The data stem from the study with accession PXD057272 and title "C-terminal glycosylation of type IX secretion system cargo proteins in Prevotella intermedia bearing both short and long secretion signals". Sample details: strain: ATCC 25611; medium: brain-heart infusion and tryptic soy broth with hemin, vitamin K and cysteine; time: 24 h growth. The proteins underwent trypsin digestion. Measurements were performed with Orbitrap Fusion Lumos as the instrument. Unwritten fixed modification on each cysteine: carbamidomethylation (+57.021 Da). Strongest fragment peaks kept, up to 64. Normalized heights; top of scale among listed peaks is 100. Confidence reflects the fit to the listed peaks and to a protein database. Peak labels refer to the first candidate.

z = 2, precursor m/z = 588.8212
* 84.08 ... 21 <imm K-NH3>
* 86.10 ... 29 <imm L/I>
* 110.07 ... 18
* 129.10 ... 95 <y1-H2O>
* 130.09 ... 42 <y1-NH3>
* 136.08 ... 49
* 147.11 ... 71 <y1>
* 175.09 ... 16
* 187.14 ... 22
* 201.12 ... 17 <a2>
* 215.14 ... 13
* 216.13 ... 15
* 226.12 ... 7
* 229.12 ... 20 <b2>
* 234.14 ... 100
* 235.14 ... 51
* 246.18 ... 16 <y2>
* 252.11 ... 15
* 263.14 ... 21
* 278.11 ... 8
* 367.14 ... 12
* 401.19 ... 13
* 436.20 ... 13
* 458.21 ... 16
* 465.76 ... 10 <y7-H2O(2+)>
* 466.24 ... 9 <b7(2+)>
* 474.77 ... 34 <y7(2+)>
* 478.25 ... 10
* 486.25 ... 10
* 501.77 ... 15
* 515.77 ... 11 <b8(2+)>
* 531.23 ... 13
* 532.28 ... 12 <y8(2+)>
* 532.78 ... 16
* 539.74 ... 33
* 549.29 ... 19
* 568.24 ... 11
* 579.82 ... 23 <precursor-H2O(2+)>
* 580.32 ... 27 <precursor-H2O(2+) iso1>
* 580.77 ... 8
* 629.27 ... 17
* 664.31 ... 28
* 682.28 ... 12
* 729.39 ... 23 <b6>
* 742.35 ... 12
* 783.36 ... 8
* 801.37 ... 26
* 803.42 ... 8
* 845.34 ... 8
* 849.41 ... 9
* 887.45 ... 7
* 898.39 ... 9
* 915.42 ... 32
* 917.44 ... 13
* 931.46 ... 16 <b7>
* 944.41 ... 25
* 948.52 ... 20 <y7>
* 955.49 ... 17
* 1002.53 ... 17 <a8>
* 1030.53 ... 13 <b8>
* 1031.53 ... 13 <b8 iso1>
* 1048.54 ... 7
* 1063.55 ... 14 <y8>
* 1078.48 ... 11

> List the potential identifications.
LDSERKW[Oxidation]VK (probable)

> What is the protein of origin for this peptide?
Uncharacterized protein (CTM53_04770, A0AAJ3VE22), residues 48 to 56 (shared; other genes: 4).

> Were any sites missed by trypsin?
2, C-terminal to R5 and K6.